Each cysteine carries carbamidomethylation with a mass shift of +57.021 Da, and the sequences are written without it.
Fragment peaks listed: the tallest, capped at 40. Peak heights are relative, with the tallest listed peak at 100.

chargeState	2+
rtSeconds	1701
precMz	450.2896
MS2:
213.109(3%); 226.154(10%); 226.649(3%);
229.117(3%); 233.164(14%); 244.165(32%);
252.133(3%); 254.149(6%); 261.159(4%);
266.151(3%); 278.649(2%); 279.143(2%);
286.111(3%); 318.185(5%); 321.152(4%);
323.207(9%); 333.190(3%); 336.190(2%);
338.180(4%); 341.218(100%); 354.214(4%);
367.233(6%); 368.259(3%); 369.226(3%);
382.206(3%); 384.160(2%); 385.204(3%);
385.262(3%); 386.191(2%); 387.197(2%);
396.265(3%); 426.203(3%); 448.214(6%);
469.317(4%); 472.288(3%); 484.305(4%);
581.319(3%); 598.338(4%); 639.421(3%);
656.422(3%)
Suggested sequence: FLGLKPPK
Confidence: 98%
PTMs: none; Formula: C45H74N10O9; Precursor mass error: +0.7 ppm; Share of listed intensity explained: 67%; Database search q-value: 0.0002; Order not shown by the fragments: F1-L2, P7-K8
Fragment ions: {"226.154": "y2-H2O", "226.649": "y4-NH3++", "233.164": "a2", "244.165": "y2", "261.159": "b2", "318.185": "b3", "323.207": "y3-H2O", "341.218": "y3", "396.265": "int(GLKP)", "469.317": "y4", "639.421": "y6", "656.422": "b6"}

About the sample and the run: Source organism: Arabidopsis thaliana. Conditions of this sample: extract: IgG bead affinity purification, in-gel tryptic digest. Enzymatic digestion was performed using trypsin. Instrument used: maXis.